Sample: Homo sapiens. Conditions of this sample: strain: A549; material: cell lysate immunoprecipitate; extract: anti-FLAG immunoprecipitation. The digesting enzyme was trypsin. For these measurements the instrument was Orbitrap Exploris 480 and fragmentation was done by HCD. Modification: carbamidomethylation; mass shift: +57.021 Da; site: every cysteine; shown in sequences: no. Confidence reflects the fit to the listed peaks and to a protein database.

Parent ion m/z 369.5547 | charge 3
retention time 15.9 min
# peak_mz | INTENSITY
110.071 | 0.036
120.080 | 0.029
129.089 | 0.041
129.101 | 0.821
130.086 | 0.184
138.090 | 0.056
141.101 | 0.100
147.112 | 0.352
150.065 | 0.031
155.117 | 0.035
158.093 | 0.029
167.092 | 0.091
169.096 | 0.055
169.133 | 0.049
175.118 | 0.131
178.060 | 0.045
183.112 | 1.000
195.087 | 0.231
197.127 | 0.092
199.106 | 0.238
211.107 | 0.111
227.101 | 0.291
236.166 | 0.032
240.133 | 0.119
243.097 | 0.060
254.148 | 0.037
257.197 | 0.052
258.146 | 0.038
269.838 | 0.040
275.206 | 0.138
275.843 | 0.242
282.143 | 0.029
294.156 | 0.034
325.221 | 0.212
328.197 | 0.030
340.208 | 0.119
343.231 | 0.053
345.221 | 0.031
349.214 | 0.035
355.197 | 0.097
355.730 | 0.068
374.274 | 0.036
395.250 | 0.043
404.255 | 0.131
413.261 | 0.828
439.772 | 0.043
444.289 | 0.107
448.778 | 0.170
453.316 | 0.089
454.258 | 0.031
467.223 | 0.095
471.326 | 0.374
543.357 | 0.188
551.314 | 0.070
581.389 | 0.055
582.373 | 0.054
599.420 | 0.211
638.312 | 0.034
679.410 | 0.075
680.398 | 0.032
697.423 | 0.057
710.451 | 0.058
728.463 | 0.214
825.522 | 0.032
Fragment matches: 147.112 is y1 +K, 275.206 is y2 +K, 374.274 is y3 +V, 471.326 is y4 +P, 236.166 is y4²⁺, 599.420 is y5 +K, 728.463 is y6 +E, 825.522 is y7 +P, 413.261 is y7²⁺, 275.843 is y7³⁺, 448.778 is y8²⁺ +A, 211.107 is b2 +[-17.0265]-QV, 282.143 is b3 +A, 129.101 is y1-H2O, 130.086 is y1-NH3, 257.197 is y2-H2O, 453.316 is y4-H2O, 710.451 is y6-H2O, 355.730 is y6-H2O²⁺, 404.255 is y7-H2O²⁺, 439.772 is y8-H2O²⁺, 183.112 is a2, 254.148 is a3, 141.101 is AP-CO internal, 169.096 is AP internal, 169.133 is PV-CO internal, 197.127 is PV internal, 199.106 is PE-CO internal, 227.101 is PE internal, 240.133 is EK-H2O internal, 258.146 is EK internal, 325.221 is KPV internal, 355.197 is PEK internal, 551.314 is PEKPV internal, 679.410 is PEKPVK internal
Sequence: [-17.0265]-QVAPEKPVKK
How sure: 99%
PTMs: cyclisation to pyroglutamate on the N-terminus
Molecular formula: C51H87N13O14
Calculated monoisotopic mass: 1105.6495 Da
Mass error: -6.6 ppm
Share of listed intensity explained: 78%
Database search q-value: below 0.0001
Observed mass: 1105.642 Da
Order not fixed by the main ion series: Q1-V2